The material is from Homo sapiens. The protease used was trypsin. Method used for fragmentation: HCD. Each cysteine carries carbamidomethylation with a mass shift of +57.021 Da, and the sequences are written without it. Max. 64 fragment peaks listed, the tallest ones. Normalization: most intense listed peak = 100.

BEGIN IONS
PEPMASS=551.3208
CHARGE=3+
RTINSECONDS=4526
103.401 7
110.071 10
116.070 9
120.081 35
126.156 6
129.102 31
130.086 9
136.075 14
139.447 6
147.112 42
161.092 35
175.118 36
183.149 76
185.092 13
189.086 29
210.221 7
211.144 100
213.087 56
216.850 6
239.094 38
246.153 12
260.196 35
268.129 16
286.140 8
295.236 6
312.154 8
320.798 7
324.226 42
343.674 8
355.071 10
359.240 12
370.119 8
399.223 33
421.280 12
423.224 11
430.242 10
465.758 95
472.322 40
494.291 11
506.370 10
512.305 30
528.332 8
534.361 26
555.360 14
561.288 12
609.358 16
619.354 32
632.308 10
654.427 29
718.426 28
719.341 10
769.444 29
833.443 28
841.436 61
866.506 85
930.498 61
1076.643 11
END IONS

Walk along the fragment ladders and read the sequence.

The 3+ precursor ion, m/z 551.3208, has neutral mass 1650.941 Da.

y series, read from the C-terminus, beginning at water plus a proton (19.018):
y1 175.118: +156.100 = R
y2 246.153: +71.035 = A
y3 359.240: +113.087 = L/I
y4 472.322: +113.082 = L/I
y5 619.354: +147.032 = M(+15.99)
y6 718.426: +99.072 = V
y7 833.443: +115.017 = D
y8 930.498: +97.055 = P
Step from the last y ion to MH+: 721.45 = a stretch of undetermined residues

Starting from a proton (1.007), the b series reads from the N-terminus:
b2 189.086: +188.079 = a gap that could be G + M, or S + T
b3 286.140: +97.054 = P
b4 399.223: +113.083 = L/I
b5 512.305: +113.082 = L/I
b6 609.358: +97.053 = P

Joining the ladders at b 609.358 and y 930.498: 113.10 = L/I

Sequence with mass gaps: [gap 188.079]PLLPLPDVM(+15.99)LLAR. Each L may be isoleucine.

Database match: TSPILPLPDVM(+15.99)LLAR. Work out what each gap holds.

TS accounts for the 188.079 gap (calc. 188.080).
Calculated mass 1650.938 Da; observed 1650.941 Da.

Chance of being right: 0.99
Annotation: {"a2+": 161.092, "y1+": 175.118, "b2+": 189.086, "y2+": 246.153, "b3-H2O+": 268.129, "b3+": 286.140, "internal PDV": 312.154, "internal PIL": 324.226, "y3+": 359.240, "b4+": 399.223, "internal PILP": 421.280, "internal PLPD": 423.224, "y8++": 465.758, "y4+": 472.322, "b5-H2O+": 494.291, "b5+": 512.305, "internal PILPL": 534.361, "y5-CH4SO+": 555.360, "b6+": 609.358, "y5+": 619.354, "y6-CH4SO+": 654.427, "y6+": 718.426, "y7+": 833.443, "y8-CH4SO+": 866.506, "y8+": 930.498, "y10-CH4SO+": 1076.643}